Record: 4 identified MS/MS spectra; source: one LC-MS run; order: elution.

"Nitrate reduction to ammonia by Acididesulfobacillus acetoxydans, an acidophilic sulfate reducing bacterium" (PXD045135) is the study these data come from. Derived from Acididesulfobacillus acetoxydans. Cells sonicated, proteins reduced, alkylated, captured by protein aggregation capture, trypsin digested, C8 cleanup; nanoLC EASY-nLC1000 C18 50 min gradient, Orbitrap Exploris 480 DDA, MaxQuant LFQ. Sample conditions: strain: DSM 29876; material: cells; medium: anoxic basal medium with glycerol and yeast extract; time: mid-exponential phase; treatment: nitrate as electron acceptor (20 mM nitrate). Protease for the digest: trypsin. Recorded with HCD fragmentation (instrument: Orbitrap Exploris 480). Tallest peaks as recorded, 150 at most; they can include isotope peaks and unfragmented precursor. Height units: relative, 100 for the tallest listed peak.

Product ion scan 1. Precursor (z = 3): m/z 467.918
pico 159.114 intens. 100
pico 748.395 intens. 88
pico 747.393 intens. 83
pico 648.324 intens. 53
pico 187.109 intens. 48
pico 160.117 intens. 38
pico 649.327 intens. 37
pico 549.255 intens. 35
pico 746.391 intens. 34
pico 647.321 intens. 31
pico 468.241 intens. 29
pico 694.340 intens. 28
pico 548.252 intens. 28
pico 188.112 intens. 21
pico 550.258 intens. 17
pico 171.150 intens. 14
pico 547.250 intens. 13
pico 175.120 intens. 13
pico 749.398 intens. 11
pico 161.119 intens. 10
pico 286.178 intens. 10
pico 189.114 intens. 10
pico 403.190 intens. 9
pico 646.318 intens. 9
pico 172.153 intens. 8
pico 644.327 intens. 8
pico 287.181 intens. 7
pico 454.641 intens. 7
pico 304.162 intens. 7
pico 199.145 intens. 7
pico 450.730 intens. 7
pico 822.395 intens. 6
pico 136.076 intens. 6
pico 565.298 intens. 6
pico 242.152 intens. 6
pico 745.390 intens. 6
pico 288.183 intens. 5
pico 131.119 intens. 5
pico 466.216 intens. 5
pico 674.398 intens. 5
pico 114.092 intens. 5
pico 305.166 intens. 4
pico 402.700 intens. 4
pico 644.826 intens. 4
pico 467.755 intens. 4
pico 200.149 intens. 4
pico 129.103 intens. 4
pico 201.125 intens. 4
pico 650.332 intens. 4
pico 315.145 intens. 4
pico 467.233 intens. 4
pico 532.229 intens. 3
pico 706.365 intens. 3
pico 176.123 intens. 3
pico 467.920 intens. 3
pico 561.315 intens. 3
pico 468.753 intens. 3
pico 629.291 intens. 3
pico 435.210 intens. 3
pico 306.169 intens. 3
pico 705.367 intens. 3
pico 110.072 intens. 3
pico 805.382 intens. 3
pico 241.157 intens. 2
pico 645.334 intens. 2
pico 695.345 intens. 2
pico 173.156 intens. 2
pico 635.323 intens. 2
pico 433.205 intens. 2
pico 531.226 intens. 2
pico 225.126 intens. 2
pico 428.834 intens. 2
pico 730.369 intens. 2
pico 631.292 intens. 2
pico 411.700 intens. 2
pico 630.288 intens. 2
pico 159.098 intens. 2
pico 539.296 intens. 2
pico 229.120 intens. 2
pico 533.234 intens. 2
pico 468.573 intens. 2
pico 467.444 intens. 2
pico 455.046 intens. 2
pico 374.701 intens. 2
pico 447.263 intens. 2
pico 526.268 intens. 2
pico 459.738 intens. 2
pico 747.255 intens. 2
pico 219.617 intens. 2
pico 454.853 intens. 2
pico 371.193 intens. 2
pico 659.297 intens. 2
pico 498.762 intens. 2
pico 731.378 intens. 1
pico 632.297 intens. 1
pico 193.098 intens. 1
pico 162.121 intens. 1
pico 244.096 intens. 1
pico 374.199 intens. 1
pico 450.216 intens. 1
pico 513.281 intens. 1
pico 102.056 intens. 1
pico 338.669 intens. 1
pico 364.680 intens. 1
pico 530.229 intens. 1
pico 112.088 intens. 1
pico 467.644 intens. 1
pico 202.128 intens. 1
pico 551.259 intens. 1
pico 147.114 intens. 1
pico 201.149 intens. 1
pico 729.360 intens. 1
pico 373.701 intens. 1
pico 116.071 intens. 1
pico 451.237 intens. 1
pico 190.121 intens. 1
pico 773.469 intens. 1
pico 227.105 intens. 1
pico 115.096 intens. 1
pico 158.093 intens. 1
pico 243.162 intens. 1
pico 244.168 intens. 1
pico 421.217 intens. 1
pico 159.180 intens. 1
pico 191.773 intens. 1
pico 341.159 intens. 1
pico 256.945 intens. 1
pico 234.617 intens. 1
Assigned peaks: y1 (175.120), y4 (447.263), y5 (561.315), y6 (674.398), y7 (773.469), b4 (466.216), b5 (629.291), b5++ (315.145), b6++ (364.680), b7++ (421.217), y1-NH3 (158.093), prec+++ (467.920), imm. H (110.072), imm. R-NH3 (112.088), imm. Y (136.076), y1 iso1 (176.123)
Best candidate: RGDHYVLNGSKR (confidence 90%)
Backbone bonds with an ion: 6 of 11 | Protein's organism: Acididesulfobacillus acetoxydans
Likely interfering peptide: LQEMMKR, charge 2, m/z 468.25; its peaks: b2 (242.152), b3 (371.193), y4 (565.298), y5 (694.340), y6 (822.395)

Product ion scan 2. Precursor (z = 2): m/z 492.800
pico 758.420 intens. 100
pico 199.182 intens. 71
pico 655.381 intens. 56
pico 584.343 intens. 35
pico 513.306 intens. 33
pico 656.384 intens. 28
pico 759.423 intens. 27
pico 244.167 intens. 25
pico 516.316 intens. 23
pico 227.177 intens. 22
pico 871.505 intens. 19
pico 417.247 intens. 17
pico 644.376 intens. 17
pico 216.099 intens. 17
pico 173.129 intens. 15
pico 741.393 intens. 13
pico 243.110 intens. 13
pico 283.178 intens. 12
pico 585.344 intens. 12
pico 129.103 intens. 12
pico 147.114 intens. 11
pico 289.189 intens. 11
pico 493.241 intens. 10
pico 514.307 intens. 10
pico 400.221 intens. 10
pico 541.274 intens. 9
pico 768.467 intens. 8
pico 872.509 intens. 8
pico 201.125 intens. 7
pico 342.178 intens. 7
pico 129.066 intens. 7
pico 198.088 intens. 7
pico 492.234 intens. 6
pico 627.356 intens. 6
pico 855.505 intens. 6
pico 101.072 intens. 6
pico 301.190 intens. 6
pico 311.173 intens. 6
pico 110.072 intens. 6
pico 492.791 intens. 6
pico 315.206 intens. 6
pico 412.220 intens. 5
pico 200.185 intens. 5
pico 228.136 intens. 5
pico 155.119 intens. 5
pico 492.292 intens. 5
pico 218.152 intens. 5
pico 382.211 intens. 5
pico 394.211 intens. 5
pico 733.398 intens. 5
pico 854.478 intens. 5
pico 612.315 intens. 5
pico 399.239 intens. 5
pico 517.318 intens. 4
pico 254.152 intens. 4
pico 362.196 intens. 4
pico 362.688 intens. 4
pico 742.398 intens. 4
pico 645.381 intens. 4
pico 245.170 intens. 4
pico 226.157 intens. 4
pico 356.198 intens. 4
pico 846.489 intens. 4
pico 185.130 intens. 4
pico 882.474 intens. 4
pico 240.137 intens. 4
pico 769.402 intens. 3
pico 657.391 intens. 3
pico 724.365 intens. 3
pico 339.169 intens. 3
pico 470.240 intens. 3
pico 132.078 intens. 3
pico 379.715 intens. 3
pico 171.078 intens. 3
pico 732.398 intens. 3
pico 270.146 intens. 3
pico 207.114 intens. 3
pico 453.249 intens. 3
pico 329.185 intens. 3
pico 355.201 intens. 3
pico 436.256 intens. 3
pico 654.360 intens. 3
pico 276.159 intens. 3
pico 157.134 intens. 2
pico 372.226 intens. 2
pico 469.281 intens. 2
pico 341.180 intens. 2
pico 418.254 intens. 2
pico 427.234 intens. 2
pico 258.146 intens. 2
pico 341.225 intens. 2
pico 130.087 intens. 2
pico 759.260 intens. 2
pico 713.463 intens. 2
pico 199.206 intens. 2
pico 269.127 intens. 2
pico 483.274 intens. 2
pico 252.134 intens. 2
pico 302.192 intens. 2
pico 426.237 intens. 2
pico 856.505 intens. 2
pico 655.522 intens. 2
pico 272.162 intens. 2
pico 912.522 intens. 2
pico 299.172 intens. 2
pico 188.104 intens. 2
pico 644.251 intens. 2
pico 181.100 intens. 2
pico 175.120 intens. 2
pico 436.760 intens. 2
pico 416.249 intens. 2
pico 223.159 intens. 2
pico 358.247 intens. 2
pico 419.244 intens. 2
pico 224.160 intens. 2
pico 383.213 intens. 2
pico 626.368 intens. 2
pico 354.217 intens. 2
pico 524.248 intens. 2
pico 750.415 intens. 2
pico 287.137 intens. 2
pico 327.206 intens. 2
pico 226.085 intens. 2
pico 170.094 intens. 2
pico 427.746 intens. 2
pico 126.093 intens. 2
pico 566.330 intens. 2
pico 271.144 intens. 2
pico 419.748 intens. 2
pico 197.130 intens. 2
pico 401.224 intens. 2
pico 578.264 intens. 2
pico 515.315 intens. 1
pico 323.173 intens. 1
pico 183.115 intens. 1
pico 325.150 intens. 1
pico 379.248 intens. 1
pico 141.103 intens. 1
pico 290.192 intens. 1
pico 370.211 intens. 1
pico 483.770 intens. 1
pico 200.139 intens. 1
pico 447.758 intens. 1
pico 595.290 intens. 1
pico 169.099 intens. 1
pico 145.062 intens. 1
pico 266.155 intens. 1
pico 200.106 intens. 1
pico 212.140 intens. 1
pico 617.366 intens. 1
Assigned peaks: y1 (147.114), y2 (218.152), y3 (289.189), y4 (417.247), y5 (516.316), y6 (644.376), y7 (758.420), y7++ (379.715), y8 (871.505), y8++ (436.256), b2 (227.177), b4 (469.281), y1-H2O (129.103), y1-NH3 (130.087), y2-H2O (200.139), y2-NH3 (201.125), y3-NH3 (272.162), y4-H2O (399.239), y4-NH3 (400.221), y6-NH3 (627.356), y7-NH3 (741.393), y8-NH3 (854.478), y8-NH3++ (427.746), b7-NH3 (750.415), a2 (199.182), internal LN (228.136), internal NQ (243.110), internal QAA (271.144), internal VQA (299.172), internal NQV (342.178), internal LNQ (356.198), internal VQAA (370.211), internal QVQA (427.234), internal NQVQ (470.240), imm. Q (101.072), y3 iso1 (290.192), y4-NH3 iso1 (401.224), y4 iso1 (418.254), y8++ iso1 (436.760), y5 iso1 (517.318), y6 iso1 (645.381), y7-NH3 iso1 (742.398), y7 iso1 (759.423), y8 iso1 (872.509)
Best candidate: LLNQVQAAK (confidence 99%)
Backbone bonds with an ion: 8 of 8 | Protein's organism: Acididesulfobacillus acetoxydans
Likely interfering peptide: AGSLAAPTAPK, charge 2, m/z 492.28; its peaks: b2 (129.066), b3 (216.099), y2 (244.167), y3 (315.206), b4 (329.185), y5 (513.306), y6 (584.343), y7 (655.381), y8 (768.467), y9 (855.505), y10 (912.522)

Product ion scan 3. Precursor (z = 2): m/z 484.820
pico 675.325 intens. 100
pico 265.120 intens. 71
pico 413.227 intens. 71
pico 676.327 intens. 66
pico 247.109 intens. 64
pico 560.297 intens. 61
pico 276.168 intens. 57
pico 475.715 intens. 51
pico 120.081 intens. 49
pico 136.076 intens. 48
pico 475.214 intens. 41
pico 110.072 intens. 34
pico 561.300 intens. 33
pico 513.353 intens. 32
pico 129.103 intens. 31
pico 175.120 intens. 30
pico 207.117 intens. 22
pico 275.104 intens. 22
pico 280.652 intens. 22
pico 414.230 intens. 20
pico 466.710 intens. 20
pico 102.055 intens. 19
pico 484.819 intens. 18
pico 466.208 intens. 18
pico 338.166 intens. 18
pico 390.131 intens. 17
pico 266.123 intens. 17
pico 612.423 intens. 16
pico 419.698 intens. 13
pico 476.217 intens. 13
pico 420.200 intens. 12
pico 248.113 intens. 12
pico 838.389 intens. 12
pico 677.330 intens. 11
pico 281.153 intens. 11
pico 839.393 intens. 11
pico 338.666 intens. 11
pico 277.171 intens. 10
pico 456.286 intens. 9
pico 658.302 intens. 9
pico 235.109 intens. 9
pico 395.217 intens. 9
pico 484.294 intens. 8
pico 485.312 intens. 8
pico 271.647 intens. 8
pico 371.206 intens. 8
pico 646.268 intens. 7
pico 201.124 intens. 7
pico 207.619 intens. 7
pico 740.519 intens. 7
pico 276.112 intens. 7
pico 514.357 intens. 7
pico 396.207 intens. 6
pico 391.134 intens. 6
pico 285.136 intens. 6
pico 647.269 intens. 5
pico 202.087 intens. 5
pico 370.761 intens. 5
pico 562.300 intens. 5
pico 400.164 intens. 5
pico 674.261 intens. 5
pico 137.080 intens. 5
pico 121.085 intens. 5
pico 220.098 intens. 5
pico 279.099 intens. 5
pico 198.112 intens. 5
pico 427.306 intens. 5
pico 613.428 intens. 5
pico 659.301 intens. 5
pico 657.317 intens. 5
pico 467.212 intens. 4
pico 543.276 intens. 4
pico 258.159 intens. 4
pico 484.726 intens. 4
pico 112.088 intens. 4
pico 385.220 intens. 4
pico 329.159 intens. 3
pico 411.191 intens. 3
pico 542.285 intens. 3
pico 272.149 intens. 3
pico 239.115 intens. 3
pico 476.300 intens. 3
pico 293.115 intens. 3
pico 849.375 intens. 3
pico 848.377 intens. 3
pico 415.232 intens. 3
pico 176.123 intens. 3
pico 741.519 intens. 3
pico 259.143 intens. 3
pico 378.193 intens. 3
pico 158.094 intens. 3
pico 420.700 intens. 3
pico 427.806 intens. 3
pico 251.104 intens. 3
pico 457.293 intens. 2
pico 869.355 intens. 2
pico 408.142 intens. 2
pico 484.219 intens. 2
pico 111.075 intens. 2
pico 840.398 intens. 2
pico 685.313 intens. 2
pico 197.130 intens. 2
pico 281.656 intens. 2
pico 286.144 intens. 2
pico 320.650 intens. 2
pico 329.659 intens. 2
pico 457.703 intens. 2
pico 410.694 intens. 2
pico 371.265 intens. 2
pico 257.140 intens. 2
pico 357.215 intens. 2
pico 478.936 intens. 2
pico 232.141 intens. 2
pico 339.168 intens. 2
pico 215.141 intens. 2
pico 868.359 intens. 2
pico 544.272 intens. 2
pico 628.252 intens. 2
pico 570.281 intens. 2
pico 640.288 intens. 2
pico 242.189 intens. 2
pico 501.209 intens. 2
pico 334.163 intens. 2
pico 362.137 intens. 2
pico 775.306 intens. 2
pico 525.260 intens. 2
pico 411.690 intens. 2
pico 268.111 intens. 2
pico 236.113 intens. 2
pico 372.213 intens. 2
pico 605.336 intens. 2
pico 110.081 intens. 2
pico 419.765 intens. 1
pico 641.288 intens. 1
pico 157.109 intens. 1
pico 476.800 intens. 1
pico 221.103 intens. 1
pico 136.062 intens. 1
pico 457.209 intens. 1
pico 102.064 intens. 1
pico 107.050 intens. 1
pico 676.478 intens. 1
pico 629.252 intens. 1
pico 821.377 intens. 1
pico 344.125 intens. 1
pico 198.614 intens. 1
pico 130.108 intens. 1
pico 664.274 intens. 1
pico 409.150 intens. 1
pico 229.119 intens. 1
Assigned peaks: y1 (175.120), y4 (513.353), y5 (612.423), y6 (740.519), y6++ (370.761), y7++ (427.306), b2 (229.119), b3 (357.215), b4 (456.286), y1-H2O (157.109), y1-NH3 (158.094), a2 (201.124), prec-NH3++ (476.300), prec++ (484.819), imm. R-NH3 (112.088), y1 iso1 (176.123), y6++ iso1 (371.265), y7++ iso1 (427.806), b4 iso1 (457.293), prec-NH3++ iso1 (476.800), y4 iso1 (514.357), y5 iso1 (613.428), y6 iso1 (741.519)
Best candidate: DLKVPLKR (confidence 90%)
Backbone bonds with an ion: 5 of 7 | Protein's organism: Acididesulfobacillus acetoxydans

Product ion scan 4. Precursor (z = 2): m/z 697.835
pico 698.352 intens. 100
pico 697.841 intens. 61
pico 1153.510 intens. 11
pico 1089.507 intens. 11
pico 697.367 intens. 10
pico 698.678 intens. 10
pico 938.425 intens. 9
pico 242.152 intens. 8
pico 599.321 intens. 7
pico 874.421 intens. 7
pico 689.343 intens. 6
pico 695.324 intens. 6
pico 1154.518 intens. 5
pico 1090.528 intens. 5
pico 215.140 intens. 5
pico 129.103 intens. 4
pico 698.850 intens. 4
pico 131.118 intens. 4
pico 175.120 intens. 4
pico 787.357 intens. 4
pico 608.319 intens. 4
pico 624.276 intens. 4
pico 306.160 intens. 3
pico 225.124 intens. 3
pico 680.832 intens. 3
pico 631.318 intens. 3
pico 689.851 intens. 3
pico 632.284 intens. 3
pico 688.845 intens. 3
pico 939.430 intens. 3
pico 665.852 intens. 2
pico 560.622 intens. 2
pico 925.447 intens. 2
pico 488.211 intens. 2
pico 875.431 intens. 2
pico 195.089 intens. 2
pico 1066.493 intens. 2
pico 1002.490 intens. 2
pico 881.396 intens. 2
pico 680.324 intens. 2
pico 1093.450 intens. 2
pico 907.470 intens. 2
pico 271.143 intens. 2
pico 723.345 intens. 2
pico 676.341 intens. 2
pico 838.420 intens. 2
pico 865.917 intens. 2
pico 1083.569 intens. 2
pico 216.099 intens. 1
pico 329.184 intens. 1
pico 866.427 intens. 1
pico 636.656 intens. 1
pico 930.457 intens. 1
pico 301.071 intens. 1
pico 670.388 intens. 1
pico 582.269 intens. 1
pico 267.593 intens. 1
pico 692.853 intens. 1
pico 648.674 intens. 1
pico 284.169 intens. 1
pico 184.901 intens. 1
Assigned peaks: y1 (175.120), y5 (624.276), y6 (695.324), y7 (881.396), y8 (938.425), y9 (1066.493), y10 (1153.510), b2 (242.152), b3 (329.184), y6-CH4SO (631.318), y8-CH4SO (874.421), y10-CH4SO (1089.507), y11-H2O++ (632.284), b2-NH3 (225.124), y8-CH4SO iso1 (875.431), y8 iso1 (939.430), y10 iso1 (1154.518)
Best candidate: IQSQGWANM[Oxidation]TSR (confidence 99%)
Backbone bonds with an ion: 7 of 11 | Protein's organism: Acididesulfobacillus acetoxydans